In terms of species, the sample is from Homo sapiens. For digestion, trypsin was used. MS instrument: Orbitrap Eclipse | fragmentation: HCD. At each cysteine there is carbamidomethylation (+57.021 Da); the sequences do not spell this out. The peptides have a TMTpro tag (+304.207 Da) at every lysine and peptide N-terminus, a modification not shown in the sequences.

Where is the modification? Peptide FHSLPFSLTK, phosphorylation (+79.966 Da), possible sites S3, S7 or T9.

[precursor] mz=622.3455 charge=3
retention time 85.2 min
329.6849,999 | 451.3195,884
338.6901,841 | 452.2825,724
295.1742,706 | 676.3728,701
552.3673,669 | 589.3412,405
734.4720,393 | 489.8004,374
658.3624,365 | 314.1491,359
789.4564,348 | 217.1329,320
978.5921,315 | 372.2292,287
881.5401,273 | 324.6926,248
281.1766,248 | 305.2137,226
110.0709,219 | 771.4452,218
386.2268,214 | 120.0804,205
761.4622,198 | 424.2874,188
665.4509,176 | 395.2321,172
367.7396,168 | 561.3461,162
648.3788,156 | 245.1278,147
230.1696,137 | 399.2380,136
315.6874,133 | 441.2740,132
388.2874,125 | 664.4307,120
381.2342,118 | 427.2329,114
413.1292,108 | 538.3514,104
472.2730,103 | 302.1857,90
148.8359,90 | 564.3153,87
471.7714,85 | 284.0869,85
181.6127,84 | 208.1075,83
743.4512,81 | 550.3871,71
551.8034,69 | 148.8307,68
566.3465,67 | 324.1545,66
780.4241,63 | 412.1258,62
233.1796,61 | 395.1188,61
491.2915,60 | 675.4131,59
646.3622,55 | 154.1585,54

So it is S7: FHSLPFS(ph)LTK. S7, not T9, is consistent with y2 at 552.3673 and y3 at 665.4509. b3^2 at 338.6901, b3 at 676.3728 and b4 at 789.4564: consistent with S7, not with S3.

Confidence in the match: very high, 99%
Peak assignments: y1 (451.3195) | y2 (552.3673) | y3 (665.4509) | b1 (452.2825) | b2 (589.3412) | b2^2 (295.1742) | b3 (676.3728) | b3^2 (338.6901) | b4 (789.4564) | b4^2 (395.2321) | y4-H3PO4 (734.4720) | y4-H3PO4^2 (367.7396) | y5-H3PO4 (881.5401) | y5-H3PO4^2 (441.2740) | y6-H3PO4 (978.5921) | y6-H3PO4^2 (489.8004) | b3-H2O (658.3624) | b3-H2O^2 (329.6849) | b4-H2O (771.4452) | b4-H2O^2 (386.2268) | b7-H3PO4^2 (551.8034) | a1 (424.2874) | a2 (561.3461) | a3 (648.3788) | a4 (761.4622) | internal PF-CO (217.1329) | internal PF (245.1278) | internal PFS(ph) (412.1258) | imm(H) (110.0709) | imm(F) (120.0804) | cleaved tag (305.2137)